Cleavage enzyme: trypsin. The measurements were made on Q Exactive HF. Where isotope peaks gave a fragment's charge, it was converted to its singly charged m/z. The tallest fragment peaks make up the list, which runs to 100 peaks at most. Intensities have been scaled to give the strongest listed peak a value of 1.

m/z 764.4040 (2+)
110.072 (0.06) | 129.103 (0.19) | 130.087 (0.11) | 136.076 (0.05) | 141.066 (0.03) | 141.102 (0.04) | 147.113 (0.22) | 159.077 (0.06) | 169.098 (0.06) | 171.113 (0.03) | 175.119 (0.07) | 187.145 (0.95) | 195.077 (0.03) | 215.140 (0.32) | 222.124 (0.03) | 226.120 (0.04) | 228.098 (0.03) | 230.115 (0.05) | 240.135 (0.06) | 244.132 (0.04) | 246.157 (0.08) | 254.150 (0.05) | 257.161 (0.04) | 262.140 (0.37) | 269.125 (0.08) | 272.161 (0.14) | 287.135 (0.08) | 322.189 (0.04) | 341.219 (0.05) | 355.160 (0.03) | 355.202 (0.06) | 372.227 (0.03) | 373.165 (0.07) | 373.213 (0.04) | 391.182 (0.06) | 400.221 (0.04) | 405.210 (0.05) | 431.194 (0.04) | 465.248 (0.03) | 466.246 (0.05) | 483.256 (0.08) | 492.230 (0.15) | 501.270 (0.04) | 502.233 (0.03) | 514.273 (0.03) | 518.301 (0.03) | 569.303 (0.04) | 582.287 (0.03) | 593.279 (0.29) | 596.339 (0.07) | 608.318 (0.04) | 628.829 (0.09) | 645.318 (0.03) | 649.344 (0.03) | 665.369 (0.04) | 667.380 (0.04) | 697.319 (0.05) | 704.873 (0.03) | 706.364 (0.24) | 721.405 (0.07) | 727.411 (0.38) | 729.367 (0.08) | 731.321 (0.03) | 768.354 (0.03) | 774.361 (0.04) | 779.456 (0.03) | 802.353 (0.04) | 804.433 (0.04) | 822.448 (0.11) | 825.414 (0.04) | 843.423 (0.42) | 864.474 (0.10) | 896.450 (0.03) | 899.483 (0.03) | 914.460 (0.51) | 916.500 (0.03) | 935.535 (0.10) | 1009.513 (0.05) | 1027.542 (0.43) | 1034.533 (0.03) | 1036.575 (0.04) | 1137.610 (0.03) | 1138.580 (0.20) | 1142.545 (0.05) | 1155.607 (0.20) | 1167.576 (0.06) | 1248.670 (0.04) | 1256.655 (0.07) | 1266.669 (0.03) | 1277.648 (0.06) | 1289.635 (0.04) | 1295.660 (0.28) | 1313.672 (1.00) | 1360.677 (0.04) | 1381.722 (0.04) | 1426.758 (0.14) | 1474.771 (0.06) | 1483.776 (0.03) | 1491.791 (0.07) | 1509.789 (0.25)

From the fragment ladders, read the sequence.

Converting the precursor at m/z 764.4040 (2+) to neutral mass gives 1526.793 Da.

The y ions, taken from the C-terminus, build up from water plus a proton (19.018):
y1 147.113: +128.095 = K
y2 262.140: +115.027 = D
y3 391.182: +129.042 = E
y4 492.230: +101.048 = T
y5 593.279: +101.049 = T
y6 706.364: +113.085 = L/I
y7 843.423: +137.059 = H
y8 914.460: +71.037 = A
y9 1027.542: +113.082 = L/I
y10 1155.607: +128.065 = Q
y11 1256.655: +101.048 = T
y12 1313.672: +57.017 = G
y13 1426.758: +113.086 = L/I
The last y ion falls 101.04 short of MH+, which corresponds to T

b fragments, read from the N-terminus, starting with one proton (1.007):
b2 215.140: +214.133 = tentatively L/I + T, order unknown
b3 272.161: +57.021 = G
b4 373.213: +101.052 = T
b5 501.270: +128.057 = Q
b? 822.448: +321.178 = a stretch of undetermined residues
b? 935.535: +113.087 = L/I
b? 1036.575: +101.040 = T
b? 1266.669: +230.094 = tentatively E + T, or M + V, order unknown
Delta mass, final b ion to full peptide (MH+ minus water): 243.12 = tentatively D + K, or R + S, order unknown

The assignment is TLGTQLAHLTTEDK, and calculation gives its mass as 1526.794 Da. The mass differences alone cannot distinguish L from I.

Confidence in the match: 99%
Peak annotations:
Imm-H: 110.07
y1-18: 129.10
y1-17: 130.09
int GT-18: 141.07
y1: 147.11
int GT: 159.08
int LG: 171.11
a2: 187.15
b2: 215.14
int TQ: 230.12
y2-18: 244.13
b3-18: 254.15
y2: 262.14
int GTQ-18: 269.13
b3: 272.16
int GTQ: 287.14
int LAH: 322.19
b4-18: 355.20
b4: 373.21
y3: 391.18
int LGTQ: 400.22
b5-18: 483.26
y4: 492.23
b5: 501.27
y9^2+: 514.27
y10-18^2+: 569.30
y5: 593.28
b6-18: 596.34
y11^2+: 628.83
b7-18: 667.38
y13-18^2+: 704.87
y6: 706.36
b8-18: 804.43
b8: 822.45
y7-18: 825.41
y7: 843.42
y8-18: 896.45
y8: 914.46
b9: 935.54
y9: 1027.54
b10: 1036.58
y10-17: 1138.58
y10: 1155.61
b12-18: 1248.67
y11: 1256.66
b12: 1266.67
y12-18: 1295.66
y12: 1313.67
y13: 1426.76